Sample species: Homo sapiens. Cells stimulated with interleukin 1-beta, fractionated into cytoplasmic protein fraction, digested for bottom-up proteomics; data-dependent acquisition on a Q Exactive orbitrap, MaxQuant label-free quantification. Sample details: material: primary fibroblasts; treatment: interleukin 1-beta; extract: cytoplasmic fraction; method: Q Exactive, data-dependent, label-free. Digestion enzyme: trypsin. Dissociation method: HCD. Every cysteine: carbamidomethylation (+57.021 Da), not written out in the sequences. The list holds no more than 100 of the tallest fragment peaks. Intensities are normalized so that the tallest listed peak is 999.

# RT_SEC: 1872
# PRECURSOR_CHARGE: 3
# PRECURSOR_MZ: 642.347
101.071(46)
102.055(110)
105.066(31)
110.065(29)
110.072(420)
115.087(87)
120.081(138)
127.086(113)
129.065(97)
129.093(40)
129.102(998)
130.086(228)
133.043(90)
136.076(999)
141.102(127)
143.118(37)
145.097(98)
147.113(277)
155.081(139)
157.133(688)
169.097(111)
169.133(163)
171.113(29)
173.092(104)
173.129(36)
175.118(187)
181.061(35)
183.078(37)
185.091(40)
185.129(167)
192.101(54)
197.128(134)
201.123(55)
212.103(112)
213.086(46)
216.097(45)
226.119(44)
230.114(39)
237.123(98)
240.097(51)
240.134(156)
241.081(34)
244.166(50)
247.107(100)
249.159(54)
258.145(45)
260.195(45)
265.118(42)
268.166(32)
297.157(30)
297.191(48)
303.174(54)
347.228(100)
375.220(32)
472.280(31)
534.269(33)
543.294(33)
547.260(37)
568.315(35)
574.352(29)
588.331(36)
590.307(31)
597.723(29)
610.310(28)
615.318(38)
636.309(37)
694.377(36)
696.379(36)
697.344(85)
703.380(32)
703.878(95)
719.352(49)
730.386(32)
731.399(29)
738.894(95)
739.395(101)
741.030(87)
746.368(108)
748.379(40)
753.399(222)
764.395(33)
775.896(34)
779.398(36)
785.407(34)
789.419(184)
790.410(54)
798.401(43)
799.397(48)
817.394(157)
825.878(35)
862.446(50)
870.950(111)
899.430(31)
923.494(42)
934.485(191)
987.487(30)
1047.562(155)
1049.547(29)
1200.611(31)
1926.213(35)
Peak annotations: 147.11 [y1 +K] | 260.20 [y2 +L] | 347.23 [y3 +S] | 590.31 [y5 +NE] | 719.35 [y6 +E] | 934.49 [y8 +SK] | 1047.56 [y9 +L] | 588.33 [y10^2 +K] | 703.38 [y12^2 +TE] | 738.89 [y13^2 +A] | 789.42 [y14^2 +T] | 870.95 [y15^2 +Y] | 185.13 [b2 +AL] | 129.10 [y1-18] | 130.09 [y1-17] | 694.38 [y12-18^2] | 730.39 [y13-17^2] | 862.45 [y15-17^2] | 157.13 [a2] | 102.06 [immonium E] | 136.08 [immonium Y] | 739.40 [y13^2 iso1]
Hits:
  ALYTATEKLSKENESLK (prob. 0.99)
PTMs: none; Elemental formula: C84H141N21O30; Calculated mass: 1924.0153 Da; Explained intensity: 47%; Bonds covered: 12 of 16; Source protein: CAP-Gly domain-containing linker protein 1 (CLIP1, P30622); Species: Homo sapiens; Measured neutral mass: 1924.019 Da